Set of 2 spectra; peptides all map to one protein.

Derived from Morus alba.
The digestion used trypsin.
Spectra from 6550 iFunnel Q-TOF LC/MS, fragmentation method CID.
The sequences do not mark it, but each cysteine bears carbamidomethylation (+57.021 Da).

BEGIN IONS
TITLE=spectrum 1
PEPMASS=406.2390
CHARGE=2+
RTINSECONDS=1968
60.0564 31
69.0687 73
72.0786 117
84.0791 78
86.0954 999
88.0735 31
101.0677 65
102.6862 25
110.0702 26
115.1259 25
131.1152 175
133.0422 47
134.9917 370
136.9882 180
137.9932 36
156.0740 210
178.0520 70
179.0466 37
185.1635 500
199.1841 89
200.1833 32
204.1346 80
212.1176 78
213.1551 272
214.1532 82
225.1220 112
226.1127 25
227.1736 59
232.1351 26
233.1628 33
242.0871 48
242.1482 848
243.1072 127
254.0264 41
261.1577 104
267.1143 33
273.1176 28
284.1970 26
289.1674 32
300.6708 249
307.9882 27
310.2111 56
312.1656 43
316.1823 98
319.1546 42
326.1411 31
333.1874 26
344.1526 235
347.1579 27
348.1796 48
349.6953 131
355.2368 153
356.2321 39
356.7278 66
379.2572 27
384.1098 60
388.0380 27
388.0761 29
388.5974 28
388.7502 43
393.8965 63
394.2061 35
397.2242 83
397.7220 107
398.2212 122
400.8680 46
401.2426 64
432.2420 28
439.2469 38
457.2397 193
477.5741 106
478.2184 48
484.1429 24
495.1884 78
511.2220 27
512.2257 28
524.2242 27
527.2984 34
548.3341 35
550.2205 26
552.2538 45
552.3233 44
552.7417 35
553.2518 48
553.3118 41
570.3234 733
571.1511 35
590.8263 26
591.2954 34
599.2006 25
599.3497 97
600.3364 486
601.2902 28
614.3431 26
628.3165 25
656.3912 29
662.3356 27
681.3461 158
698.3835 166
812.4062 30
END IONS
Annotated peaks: 86.10 -> imm. L/I, 110.07 -> imm. H, 156.07 -> y1, 214.15 -> a2, 225.12 -> b2-NH3, 227.17 -> internal IL, 242.15 -> b2, 243.11 -> y2, 326.14 -> y3-H2O, 344.15 -> y3, 349.70 -> y6²⁺, 355.24 -> b3, 397.22 -> parent-H2O²⁺, 397.72 -> parent-NH3²⁺, 457.24 -> y4, 552.32 -> y5-H2O, 570.32 -> y5, 656.39 -> b6, 681.35 -> y6-NH3, 698.38 -> y6
Match: IQILTSH
Certainty: 99%

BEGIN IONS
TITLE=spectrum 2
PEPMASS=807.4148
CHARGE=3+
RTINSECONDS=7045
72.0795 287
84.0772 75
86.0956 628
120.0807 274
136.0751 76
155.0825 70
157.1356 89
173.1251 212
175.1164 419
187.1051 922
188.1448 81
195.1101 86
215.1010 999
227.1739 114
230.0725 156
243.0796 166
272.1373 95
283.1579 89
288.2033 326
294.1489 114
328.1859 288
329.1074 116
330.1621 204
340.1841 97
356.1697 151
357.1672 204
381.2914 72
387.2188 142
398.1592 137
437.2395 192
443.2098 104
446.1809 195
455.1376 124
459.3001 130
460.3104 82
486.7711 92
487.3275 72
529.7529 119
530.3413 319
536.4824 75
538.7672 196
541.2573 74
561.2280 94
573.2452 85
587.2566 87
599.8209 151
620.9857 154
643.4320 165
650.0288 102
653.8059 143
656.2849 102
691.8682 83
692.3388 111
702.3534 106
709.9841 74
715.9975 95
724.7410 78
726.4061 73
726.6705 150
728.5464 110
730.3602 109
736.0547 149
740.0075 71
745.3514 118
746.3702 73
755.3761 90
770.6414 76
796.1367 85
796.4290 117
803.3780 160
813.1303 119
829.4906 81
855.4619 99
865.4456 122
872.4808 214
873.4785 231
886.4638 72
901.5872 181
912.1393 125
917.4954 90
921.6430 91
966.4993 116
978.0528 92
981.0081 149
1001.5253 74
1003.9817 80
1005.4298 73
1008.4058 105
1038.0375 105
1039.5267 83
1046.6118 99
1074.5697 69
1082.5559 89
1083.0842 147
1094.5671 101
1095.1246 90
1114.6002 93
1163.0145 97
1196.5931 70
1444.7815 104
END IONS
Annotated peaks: 72.08 -> imm. V, 86.10 -> imm. L/I, 120.08 -> imm. F, 175.12 -> y1, 187.11 -> a2, 215.10 -> b2, 288.20 -> y2, 328.19 -> b3, 330.16 -> internal VET, 443.21 -> b4, 459.30 -> y3, 530.34 -> y4, 587.26 -> b6, 599.82 -> y10-NH3²⁺, 643.43 -> y5, 656.28 -> b7-H2O, 855.46 -> y7-NH3, 865.45 -> y15-NH3²⁺, 872.48 -> y7, 873.48 -> y7 iso1, 917.50 -> y16²⁺, 981.01 -> y18-NH3²⁺, 1001.53 -> y8, 1038.04 -> y19-H2O²⁺, 1094.57 -> y20-H2O²⁺, 1114.60 -> y9
Match: DVLDGSSVGFVETLENDLAK(+43.01)LR
Certainty: 90%

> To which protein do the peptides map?
2,3-bisphosphoglycerate-independent phosphoglycerate mutase (L484_022764, W9SCE4, Morus notabilis).

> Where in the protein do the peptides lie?
DVLDGSSVGFVETLENDLAKLR (171-192), IQILTSH (495-501).

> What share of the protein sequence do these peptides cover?
They cover 5% of the protein, 29 of its 559 residues.